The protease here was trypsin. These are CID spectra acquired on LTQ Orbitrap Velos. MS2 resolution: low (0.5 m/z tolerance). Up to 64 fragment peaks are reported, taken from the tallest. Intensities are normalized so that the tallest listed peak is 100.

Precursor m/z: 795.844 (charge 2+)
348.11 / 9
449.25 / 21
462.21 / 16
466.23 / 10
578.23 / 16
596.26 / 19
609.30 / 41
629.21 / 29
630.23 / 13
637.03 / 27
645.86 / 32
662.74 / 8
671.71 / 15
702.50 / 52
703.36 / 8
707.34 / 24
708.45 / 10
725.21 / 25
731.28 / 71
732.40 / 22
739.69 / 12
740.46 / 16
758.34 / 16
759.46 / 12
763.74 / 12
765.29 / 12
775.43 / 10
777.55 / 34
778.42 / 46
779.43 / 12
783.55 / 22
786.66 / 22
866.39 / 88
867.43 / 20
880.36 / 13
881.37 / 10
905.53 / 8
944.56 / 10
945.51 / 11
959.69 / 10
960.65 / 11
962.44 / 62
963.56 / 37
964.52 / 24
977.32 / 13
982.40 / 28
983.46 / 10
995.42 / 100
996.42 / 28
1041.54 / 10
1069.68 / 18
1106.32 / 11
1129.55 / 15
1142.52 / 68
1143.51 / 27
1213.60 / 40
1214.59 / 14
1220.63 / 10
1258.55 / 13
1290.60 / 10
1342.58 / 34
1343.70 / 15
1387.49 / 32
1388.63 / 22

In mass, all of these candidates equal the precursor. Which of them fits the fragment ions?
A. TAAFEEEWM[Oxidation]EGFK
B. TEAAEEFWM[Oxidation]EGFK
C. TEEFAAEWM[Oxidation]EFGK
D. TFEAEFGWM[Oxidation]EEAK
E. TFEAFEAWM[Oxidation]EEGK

E, that is, TFEAFEAWM[Oxidation]EEGK.

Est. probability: 99%
Fragment annotation: 449.25 (b4) | 462.21 (y4) | 578.23 (b5-H2O) | 596.26 (b5) | 609.30 (y5) | 707.34 (b6-H2O) | 708.45 (b6-H2O isotope) | 725.21 (b6) | 866.39 (y7) | 867.43 (y7 isotope) | 982.40 (b8) | 983.46 (b8 isotope) | 995.42 (y8) | 996.42 (y8 isotope) | 1129.55 (b9) | 1142.52 (y9) | 1143.51 (y9 isotope) | 1213.60 (y10) | 1214.59 (y10 isotope) | 1258.55 (b10) | 1342.58 (y11) | 1343.70 (y11 isotope) | 1387.49 (b11) | 1388.63 (b11 isotope)